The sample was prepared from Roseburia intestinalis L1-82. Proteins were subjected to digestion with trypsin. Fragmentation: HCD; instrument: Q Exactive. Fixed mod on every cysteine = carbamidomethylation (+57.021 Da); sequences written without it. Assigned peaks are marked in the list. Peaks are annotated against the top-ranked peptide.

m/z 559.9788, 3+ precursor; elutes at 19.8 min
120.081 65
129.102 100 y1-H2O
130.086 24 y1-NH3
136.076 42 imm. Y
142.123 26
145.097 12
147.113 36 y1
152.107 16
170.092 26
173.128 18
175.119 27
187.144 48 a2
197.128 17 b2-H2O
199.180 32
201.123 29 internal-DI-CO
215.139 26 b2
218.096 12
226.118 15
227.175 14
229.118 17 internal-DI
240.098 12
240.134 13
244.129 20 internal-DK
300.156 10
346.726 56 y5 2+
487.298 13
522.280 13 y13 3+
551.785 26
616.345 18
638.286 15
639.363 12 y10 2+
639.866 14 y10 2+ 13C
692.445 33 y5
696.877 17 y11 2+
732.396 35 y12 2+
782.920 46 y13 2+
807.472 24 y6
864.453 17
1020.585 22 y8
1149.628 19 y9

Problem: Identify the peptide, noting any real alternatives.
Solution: LTADKENVDIRLYK 99%